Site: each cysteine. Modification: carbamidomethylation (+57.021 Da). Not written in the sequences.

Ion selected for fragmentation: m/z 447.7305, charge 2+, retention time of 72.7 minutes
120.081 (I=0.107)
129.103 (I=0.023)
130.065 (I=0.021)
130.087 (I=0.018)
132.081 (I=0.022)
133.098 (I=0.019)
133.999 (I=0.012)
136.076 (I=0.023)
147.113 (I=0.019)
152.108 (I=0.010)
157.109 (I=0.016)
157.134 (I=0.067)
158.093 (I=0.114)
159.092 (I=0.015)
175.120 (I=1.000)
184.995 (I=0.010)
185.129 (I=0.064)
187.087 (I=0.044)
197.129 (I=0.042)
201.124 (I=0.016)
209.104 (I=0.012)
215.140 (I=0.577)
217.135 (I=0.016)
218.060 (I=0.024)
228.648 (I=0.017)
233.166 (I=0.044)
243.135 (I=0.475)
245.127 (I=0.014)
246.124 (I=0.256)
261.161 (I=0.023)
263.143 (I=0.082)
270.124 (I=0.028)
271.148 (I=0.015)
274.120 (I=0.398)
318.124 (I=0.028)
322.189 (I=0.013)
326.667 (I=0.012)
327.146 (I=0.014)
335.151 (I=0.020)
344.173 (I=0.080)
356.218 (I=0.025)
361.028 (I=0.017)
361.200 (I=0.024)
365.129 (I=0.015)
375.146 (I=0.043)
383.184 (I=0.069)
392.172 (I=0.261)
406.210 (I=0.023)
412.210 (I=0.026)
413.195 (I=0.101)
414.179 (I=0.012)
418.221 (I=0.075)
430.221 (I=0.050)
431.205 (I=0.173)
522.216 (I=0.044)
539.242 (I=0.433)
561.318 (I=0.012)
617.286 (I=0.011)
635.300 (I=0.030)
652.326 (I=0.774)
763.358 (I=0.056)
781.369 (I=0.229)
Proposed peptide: LELFGCR
Estimated confidence: secure, 99%
Runners-up: nothing close
Chemical formula: C39H63N11O11S
Calculated mass: 893.4429 Da
Error: +3.9 ppm
Matched intensity: 69%
Bonds covered: 6 of 6
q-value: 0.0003
Residues the ladder does not order: none
Matched peaks: 120.081 is imm. F; 157.109 is y1-18; 158.093 is y1-17; 175.120 is y1; 215.140 is a2; 218.060 is int(GC); 233.166 is int(LF-28); 243.135 is b2; 261.161 is int(LF); 270.124 is y4(2+); 318.124 is y2-17; 326.667 is y5(2+); 335.151 is y2; 356.218 is b3; 365.129 is int(FGC); 375.146 is y3-17; 392.172 is y3; 522.216 is y4-17; 539.242 is y4; 635.300 is y5-17; 652.326 is y5; 763.358 is y6-18; 781.369 is y6

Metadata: The sample was obtained from Homo sapiens. Sample details: strain: A375 melanoma cell line; material: cells; extract: streptavidin enrichment of biotinylated proteins. The sample was digested using trypsin. These are HCD spectra acquired on Q Exactive.